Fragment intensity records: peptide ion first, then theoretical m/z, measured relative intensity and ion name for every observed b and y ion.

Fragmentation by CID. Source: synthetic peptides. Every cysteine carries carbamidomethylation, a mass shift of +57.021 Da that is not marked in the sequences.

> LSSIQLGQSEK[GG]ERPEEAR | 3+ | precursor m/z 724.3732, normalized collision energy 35
[246.16, 4.0] y2
[288.16, 1.0] b3
[375.20, 1.0] y3
[379.20, 1.0] y6^2
[401.24, 1.0] b4
[443.72, 2.0] y7^2
[529.30, 3.0] b5
[564.79, 3.0] y8^2
[601.29, 4.0] y5
[629.31, 8.0] y9^2
[642.38, 6.0] b6
[643.34, 1.0] b11^2
[672.83, 10.0] y10^2
[699.40, 1.0] b7
[707.86, 1.0] b12^2
[736.86, 7.0] y11^2
[757.40, 2.0] y6
[765.37, 100.0] y12^2
[785.91, 4.0] b13^2
[821.91, 41.0] y13^2
[886.44, 69.0] y7
[898.96, 1.0] b15^2
[914.49, 1.0] b9
[942.48, 12.0] y15^2
[963.48, 14.0] b16^2
[986.00, 12.0] y16^2
[1029.51, 6.0] y17^2

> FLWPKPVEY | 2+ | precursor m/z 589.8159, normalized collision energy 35
[182.08, 7.0] y1
[261.16, 20.0] b2
[311.12, 2.0] y2
[447.24, 35.0] b3
[459.74, 67.0] y7^2
[499.28, 9.0] b8^2
[507.24, 4.0] y4
[516.28, 1.0] y8^2
[544.29, 2.0] b4
[635.34, 4.0] y5
[672.39, 2.0] b5
[732.39, 100.0] y6
[868.51, 11.0] b7
[918.47, 45.0] y7
[997.55, 26.0] b8

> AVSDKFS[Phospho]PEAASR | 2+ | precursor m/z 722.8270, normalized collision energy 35
[258.14, 2.0] b3
[262.15, 4.0] y2
[315.66, 2.0] y6^2
[333.19, 7.0] y3
[373.17, 9.0] b4
[399.16, 1.0] y7^2
[404.23, 15.0] y4
[456.70, 1.0] b8^2
[501.27, 10.0] b5
[533.27, 4.0] y5
[536.74, 22.0] y9^2
[556.74, 2.0] b10^2
[592.26, 1.0] b11^2
[594.26, 9.0] y10^2
[630.32, 100.0] y6
[635.77, 2.0] b12^2
[637.77, 37.0] y11^2
[648.34, 19.0] b6
[687.31, 10.0] y12^2
[797.32, 15.0] y7
[815.33, 5.0] b7
[944.39, 19.0] y8
[1041.43, 6.0] b9
[1072.48, 2.0] y9
[1112.47, 5.0] b10
[1183.50, 5.0] b11
[1270.54, 2.0] b12
[1274.54, 5.0] y11

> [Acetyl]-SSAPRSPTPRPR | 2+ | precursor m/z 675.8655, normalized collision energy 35
[272.17, 35.0] y2
[288.12, 7.0] b3
[405.73, 4.0] y7^2
[413.71, 2.0] b8^2
[428.27, 3.0] y3
[483.78, 1.0] y8^2
[525.33, 28.0] y4
[532.31, 31.0] y9^2
[540.28, 83.0] b10^2
[541.27, 59.0] b5
[567.83, 35.0] y10^2
[588.81, 100.0] b11^2
[611.34, 52.0] y11^2
[626.37, 9.0] y5
[628.30, 54.0] b6
[723.43, 34.0] y6
[725.36, 6.0] b7
[810.46, 48.0] y7
[826.41, 36.0] b8
[923.46, 4.0] b9
[966.56, 2.0] y8
[1063.61, 11.0] y9
[1079.56, 34.0] b10
[1134.65, 3.0] y10
[1176.61, 6.0] b11

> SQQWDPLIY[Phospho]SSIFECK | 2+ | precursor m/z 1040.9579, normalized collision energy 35
[307.14, 4.0] y2
[344.16, 5.0] b3
[436.19, 3.0] y3
[530.24, 9.0] b4
[557.22, 1.0] y8^2
[583.25, 26.0] y4
[613.76, 2.0] y9^2
[645.26, 19.0] b5
[696.34, 8.0] y5
[718.83, 6.0] y11^2
[742.32, 1.0] b6
[776.34, 3.0] y12^2
[783.37, 15.0] y6
[855.40, 13.0] b7
[869.38, 4.0] y13^2
[870.40, 22.0] y7
[933.41, 20.0] y14^2
[968.48, 56.0] b8
[997.44, 21.0] y15^2
[1113.43, 76.0] y8
[1211.51, 11.0] b9
[1226.52, 15.0] y9
[1298.55, 10.0] b10
[1339.60, 6.0] y10
[1385.58, 4.0] b11
[1436.65, 100.0] y11
[1498.66, 11.0] b12
[1551.68, 35.0] y12
[1645.73, 6.0] b13
[1737.76, 13.0] y13
[1774.77, 6.0] b14
[1934.80, 1.0] b15

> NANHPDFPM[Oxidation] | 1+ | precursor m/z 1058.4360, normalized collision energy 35
[410.17, 4.0] y3
[437.19, 19.0] b4
[534.24, 4.0] b5
[622.25, 32.0] y5
[649.27, 25.0] b6
[759.31, 13.0] y6
[796.34, 100.0] b7
[873.36, 7.0] y7
[893.39, 12.0] b8
[944.39, 4.0] y8

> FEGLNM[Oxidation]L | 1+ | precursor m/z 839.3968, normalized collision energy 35
[277.12, 4.2] b2
[279.14, 11.1] y2
[334.14, 8.3] b3
[393.18, 94.4] y3
[447.22, 6.9] b4
[506.26, 11.1] y4
[561.27, 50.0] b5
[563.29, 100.0] y5
[692.33, 11.1] y6
[708.30, 100.0] b6

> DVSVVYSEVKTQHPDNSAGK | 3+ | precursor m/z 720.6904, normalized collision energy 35
[215.10, 2.0] b2
[302.13, 4.0] b3
[401.20, 5.0] b4
[413.20, 4.0] y8^2
[476.25, 5.0] y5
[477.23, 2.0] y9^2
[500.27, 5.0] b5
[527.75, 8.0] y10^2
[591.27, 5.0] y6
[604.31, 2.0] b11^2
[641.33, 10.0] y12^2
[663.33, 3.0] b6
[688.33, 25.0] y7
[705.85, 8.0] y13^2
[736.87, 7.0] b13^2
[749.37, 33.0] y14^2
[750.37, 7.0] b7
[785.40, 1.0] b14^2
[825.38, 6.0] y8
[830.90, 99.0] y15^2
[842.91, 6.0] b15^2
[879.41, 4.0] b8
[880.43, 100.0] y16^2
[899.93, 2.0] b16^2
[929.97, 26.0] y17^2
[953.44, 1.0] y9
[973.48, 81.0] y18^2
[978.48, 3.0] b9
[1007.48, 3.0] b19^2
[1054.49, 3.0] y10
[1182.59, 1.0] y11
[1335.68, 1.0] b12

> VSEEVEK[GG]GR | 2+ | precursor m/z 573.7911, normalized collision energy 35
[175.12, 4.0] y1
[187.11, 5.0] b2
[232.14, 33.0] y2
[302.16, 2.0] y4^2
[316.15, 5.0] b3
[351.70, 3.0] y5^2
[416.22, 3.0] y6^2
[445.19, 35.0] b4
[474.28, 48.0] y3
[480.74, 31.0] y7^2
[486.74, 2.0] b8^2
[524.26, 70.0] y8^2
[544.26, 32.0] b5
[603.32, 100.0] y4
[673.30, 13.0] b6
[702.39, 60.0] y5
[831.43, 46.0] y6
[915.44, 28.0] b7
[960.47, 23.0] y7
[972.46, 7.0] b8
[1047.51, 6.0] y8

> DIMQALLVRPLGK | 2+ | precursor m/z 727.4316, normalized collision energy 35
[229.12, 4.0] b2
[317.22, 1.0] y3
[360.16, 5.0] b3
[414.27, 34.0] y4
[448.31, 1.0] y8^2
[483.83, 2.0] y9^2
[488.22, 5.0] b4
[547.86, 14.0] y10^2
[559.25, 27.0] b5
[570.37, 92.0] y5
[613.38, 54.0] y11^2
[625.87, 2.0] b11^2
[654.38, 13.0] b12^2
[669.44, 100.0] y6
[672.34, 24.0] b6
[782.52, 92.0] y7
[785.42, 21.0] b7
[884.49, 13.0] b8
[895.61, 76.0] y8
[966.65, 66.0] y9
[1040.59, 60.0] b9
[1094.70, 20.0] y10
[1225.74, 8.0] y11
[1250.73, 8.0] b11
[1307.75, 5.0] b12